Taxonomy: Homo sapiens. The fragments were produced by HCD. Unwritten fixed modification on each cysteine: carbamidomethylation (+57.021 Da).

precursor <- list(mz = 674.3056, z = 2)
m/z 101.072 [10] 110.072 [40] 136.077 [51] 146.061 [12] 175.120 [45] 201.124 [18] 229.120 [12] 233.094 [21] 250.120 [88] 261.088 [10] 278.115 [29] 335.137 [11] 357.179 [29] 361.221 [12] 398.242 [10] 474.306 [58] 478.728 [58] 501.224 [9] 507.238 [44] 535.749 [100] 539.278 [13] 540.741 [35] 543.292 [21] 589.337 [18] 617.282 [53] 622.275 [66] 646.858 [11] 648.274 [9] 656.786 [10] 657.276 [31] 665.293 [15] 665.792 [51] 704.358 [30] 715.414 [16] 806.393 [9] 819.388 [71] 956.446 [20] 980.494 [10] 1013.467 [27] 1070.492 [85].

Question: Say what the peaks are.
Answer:
- y1, 175.12
- y3, 361.22
- y4, 474.31
- y5, 589.34
- y6, 704.36
- y7, 819.39
- y8, 956.45
- y8(2+), 478.73
- y9, 1013.47
- y9(2+), 507.24
- y10, 1070.49
- y10(2+), 535.75
- y11(2+), 617.28
- b2, 278.12
- b3, 335.14
- b2-17, 261.09
- a2, 250.12
- precursor-18(2+), 665.29
- precursor-17(2+), 665.79
- int. LS, 201.12
- int. DL, 229.12
- imm(H), 110.07
- imm(Y), 136.08

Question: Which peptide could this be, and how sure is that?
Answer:
1. NYGGHDDDLSVR (99%)

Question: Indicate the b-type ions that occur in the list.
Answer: b2 and b3.